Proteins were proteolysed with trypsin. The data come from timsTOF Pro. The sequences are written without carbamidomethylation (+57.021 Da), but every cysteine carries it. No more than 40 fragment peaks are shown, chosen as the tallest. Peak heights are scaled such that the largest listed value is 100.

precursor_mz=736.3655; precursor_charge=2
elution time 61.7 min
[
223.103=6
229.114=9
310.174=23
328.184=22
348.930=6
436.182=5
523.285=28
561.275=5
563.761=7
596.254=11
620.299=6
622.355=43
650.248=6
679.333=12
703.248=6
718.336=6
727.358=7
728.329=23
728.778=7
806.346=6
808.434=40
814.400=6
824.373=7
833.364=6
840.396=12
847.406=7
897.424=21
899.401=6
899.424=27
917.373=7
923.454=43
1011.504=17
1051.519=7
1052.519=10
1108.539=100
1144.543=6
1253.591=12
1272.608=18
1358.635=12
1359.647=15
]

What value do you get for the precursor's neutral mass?
First m/z − 1.00728, then × 2: 1470.716 Da.

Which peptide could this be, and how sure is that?
ISYGQDWVNVYK - very strong, 99%

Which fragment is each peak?
y2 310.174, y4 523.285, y5 622.355, y6 808.434, y7 923.454, y8 1051.519, y9 1108.539, y11 1358.635, y10-H2O 1253.591, b10-H2O 1144.543, precursor-H2O++ 727.358, int. SYGQ 436.182, y11 isotope 1359.647

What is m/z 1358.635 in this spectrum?
The peak at m/z 1358.635 is assigned to y11, which represents the last 11 residues (SYGQDWVNVYK), charge 1+.